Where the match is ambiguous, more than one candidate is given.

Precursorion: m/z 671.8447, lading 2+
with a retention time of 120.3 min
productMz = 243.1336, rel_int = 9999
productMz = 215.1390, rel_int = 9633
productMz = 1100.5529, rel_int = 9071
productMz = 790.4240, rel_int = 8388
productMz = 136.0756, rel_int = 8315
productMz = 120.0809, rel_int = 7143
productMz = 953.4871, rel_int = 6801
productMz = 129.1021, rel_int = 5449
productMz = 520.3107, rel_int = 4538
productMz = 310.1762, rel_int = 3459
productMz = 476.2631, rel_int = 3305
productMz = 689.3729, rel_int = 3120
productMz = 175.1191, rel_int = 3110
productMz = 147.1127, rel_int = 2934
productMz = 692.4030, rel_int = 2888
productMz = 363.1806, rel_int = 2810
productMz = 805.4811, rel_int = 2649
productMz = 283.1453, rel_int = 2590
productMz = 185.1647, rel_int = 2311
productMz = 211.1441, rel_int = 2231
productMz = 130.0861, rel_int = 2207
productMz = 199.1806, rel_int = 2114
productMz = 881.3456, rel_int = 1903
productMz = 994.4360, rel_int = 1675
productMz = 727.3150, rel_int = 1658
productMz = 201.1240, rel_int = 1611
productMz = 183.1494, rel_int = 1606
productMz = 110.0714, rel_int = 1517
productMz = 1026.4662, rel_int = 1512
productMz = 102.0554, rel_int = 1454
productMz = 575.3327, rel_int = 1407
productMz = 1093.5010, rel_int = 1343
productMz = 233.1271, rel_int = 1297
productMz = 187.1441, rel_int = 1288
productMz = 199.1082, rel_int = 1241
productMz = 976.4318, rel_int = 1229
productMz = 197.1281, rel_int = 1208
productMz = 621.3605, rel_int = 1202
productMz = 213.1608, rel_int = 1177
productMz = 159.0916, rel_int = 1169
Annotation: y1 +R 175.1191, y3 +GM 363.1806, y4 +L 476.2631, y5 +V 575.3327, y6 +N 689.3729, y7 +T 790.4240, y8 +Y 953.4871, y9 +F 1100.5529, b2 +LE 243.1336, a2 215.1390, internal-VL-CO 185.1647, internal-VL 213.1608, E immonium 102.0554, F immonium 120.0809, Y immonium 136.0756
Rank 1: LEFYTNVLGMR
Assignment confidence: very high
Competing matches: nothing close
Mods: none | Elemental formula: C61H95N15O17S | Monoisotopic mass: 1341.6751 Da | Mass error: -0.2 ppm | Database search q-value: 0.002 | Source protein: lactoylglutathione lyase (DPMN_102025, A0A9D4RA83) | Position in protein: 41-51 | Precursor neutral mass: 1341.675 Da | Residues the ladder does not order: L1-E2, G9-M10

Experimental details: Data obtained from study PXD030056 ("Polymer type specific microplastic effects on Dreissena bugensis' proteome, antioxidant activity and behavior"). The analysed material came from Dreissena rostriformis bugensis. Experimental condition: material: digestive gland. enzyme=trypsin. Mass spectrometer used: Q Exactive HF-X.